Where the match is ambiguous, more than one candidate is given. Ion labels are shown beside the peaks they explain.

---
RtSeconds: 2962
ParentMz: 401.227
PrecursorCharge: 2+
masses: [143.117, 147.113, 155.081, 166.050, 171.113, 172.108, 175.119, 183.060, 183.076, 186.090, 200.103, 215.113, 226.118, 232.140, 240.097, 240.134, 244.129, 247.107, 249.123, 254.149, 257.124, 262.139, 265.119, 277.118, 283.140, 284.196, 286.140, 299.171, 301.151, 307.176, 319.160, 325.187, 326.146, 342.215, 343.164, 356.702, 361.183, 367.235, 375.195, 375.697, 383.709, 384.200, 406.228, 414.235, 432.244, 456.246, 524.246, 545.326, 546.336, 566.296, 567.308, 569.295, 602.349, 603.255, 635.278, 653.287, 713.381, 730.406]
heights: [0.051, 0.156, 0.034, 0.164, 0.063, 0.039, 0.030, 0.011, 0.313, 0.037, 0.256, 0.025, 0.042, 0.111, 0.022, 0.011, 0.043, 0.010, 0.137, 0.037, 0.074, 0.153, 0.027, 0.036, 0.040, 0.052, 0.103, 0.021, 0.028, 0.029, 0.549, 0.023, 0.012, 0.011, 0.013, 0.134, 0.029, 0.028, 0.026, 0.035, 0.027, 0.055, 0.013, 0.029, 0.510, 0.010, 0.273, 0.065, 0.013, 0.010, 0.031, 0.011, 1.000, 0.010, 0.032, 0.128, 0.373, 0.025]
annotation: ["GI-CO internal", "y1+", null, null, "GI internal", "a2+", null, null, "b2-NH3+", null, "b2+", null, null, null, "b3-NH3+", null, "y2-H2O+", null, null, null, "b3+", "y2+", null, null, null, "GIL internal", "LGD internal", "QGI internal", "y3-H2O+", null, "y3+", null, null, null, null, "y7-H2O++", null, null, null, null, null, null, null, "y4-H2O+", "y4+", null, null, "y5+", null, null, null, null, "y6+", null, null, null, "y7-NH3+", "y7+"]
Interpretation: AQGILGDK 99%
Mods: none
Formula: C34H60N10O12
Calculated mass: 800.4392 Da
Explained intensity: 72%
Neutral mass: 800.439 Da
Residues whose order the peaks leave open: none

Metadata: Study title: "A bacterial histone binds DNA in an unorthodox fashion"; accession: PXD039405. Conditions of this sample: organism: Bdellovibrio bacteriovorus; material: cells; extract: whole cell extract; method: Q Exactive, HCD, 120 min gradient. Proteins were proteolysed with trypsin. Method used for fragmentation: HCD.